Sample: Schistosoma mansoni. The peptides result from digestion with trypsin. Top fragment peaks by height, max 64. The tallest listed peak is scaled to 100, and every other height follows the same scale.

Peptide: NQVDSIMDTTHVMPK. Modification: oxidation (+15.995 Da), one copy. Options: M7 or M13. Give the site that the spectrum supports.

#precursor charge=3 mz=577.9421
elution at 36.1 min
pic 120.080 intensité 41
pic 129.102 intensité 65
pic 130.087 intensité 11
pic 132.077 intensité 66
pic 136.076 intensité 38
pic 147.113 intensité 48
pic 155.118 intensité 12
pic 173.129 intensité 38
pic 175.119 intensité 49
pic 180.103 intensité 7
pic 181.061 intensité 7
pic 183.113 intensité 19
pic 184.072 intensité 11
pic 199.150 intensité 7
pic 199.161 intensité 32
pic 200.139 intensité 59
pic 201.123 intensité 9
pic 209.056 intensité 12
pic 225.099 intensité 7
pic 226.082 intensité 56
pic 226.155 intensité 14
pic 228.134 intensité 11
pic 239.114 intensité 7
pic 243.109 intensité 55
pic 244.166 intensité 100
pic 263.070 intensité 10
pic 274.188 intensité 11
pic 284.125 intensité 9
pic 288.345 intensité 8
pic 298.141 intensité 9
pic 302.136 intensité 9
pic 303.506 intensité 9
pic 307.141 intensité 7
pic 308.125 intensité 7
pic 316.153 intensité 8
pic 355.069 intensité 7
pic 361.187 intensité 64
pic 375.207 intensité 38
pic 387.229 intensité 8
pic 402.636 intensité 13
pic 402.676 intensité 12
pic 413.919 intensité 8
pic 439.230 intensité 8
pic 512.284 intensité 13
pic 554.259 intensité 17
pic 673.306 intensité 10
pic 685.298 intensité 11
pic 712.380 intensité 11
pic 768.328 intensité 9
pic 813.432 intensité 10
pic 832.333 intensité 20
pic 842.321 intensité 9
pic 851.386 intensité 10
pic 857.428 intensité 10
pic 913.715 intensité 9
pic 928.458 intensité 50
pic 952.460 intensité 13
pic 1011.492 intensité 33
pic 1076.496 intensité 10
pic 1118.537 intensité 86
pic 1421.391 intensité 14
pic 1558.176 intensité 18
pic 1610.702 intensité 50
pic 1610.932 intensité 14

Placement on M7 fits y3 at 375.207, y6 at 712.380 and y8 at 928.458; placement on M13 does not. Modified at M7: NQVDSIM(+15.99)DTTHVMPK.

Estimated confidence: 99%
Peak assignments: 244.166: y2, 129.102: y1-H2O, 226.082: b2-NH3, 243.109: b2, 928.458: y8, 147.113: y1, 375.207: y3, 1011.492: y9-CH4SO, 226.155: y2-H2O, 130.087: y1-NH3, 712.380: y6, 813.432: y7, 302.136: int VDS, 284.125: int VDS-H2O, 298.141: int DSI-H2O, 439.230: int TTHV, 316.153: int DSI, 225.099: b2-H2O